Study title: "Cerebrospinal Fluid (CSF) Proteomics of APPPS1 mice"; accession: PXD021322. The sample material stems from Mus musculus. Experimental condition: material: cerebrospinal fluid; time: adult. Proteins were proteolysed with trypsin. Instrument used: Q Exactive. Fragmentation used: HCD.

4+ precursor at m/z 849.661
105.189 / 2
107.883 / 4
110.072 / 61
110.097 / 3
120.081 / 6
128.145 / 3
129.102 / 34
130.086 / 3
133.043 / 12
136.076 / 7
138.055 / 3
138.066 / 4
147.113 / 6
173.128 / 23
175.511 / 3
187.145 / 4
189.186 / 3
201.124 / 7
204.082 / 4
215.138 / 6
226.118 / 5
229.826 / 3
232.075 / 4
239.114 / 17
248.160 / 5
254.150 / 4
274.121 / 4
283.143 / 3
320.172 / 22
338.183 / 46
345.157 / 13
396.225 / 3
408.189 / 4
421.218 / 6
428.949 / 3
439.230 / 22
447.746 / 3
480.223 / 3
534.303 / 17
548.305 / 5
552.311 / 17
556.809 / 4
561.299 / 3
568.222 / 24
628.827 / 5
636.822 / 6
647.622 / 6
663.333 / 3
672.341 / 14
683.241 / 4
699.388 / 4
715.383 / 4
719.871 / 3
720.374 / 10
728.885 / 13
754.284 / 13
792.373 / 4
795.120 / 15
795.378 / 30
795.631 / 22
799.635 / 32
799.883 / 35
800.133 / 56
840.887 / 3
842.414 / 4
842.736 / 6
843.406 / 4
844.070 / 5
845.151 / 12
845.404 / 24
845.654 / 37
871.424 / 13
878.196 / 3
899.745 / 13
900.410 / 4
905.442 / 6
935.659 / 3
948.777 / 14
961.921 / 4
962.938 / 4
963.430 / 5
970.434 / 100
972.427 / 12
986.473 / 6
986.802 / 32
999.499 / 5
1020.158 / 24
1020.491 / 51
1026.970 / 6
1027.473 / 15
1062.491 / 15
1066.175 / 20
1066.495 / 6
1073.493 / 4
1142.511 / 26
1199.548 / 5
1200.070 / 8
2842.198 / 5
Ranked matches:
  SLHTLFGDKLC[Carbamidomethyl]AIPNLRENYGELADC[Carbamidomethyl]C[Carbamidomethyl]TK	0.99
PTMs: carbamidomethylation on C11, carbamidomethylation on C26 and carbamidomethylation on C27
Elemental formula: C145H231N41O47S3
Theoretical neutral mass: 3394.6108 Da
Matched intensity: 77%
Bond coverage: 16 of 28
Source protein: Albumin (Alb, P07724)
Stretches of unproven order: S1-L2, G7-D8, K9-L10, P14-L23
Assigned peaks: 110.072 -> immonium H; 120.081 -> immonium F; 129.102 -> y1-H2O; 130.086 -> y1-NH3; 133.043 -> immonium C(cam); 136.076 -> immonium Y; 147.113 -> y1; 173.128 -> a2; 187.145 -> internal-TL-CO; 201.124 -> b2; 204.082 -> internal-C[Carbamidomethyl]A-CO; 215.138 -> internal-TL; 232.075 -> internal-C[Carbamidomethyl]A; 239.114 -> internal-HT; 248.160 -> y2; 274.121 -> internal-LC[Carbamidomethyl]; 320.172 -> b3-H2O; 338.183 -> b3; 345.157 -> internal-LC[Carbamidomethyl]A; 396.225 -> internal-AIPN; 408.189 -> y3; 421.218 -> b4-H2O; 439.230 -> b4; 534.303 -> b5-H2O; 548.305 -> b10-NH3 2+; 552.311 -> b5; 556.809 -> b10 2+; 568.222 -> y4; 636.822 -> b11 2+; 663.333 -> b12-H2O 2+; 672.341 -> b12 2+; 683.241 -> y5; 699.388 -> b6; 719.871 -> b13-H2O 2+; 720.374 -> b13-NH3 2+; 728.885 -> b13 2+; 754.284 -> y6; 799.635 -> y27 4+; 799.883 -> y27 4+ isotope; 800.133 -> y27 4+ 2nd isotope; 842.414 -> y21 3+; 845.151 -> precursor-H2O 4+; 845.404 -> precursor-NH3 4+; 845.654 -> precursor-NH3 4+ isotope; 871.424 -> b8; 899.745 -> y23 3+; 948.777 -> y24 3+; 961.921 -> y16-NH3 2+; 970.434 -> y16 2+; 986.473 -> y25 3+; 1020.158 -> y26 3+; 1020.491 -> y26 3+ isotope; 1026.970 -> y17 2+; 1027.473 -> y17 2+ isotope; 1062.491 -> y18 2+; 1142.511 -> y19 2+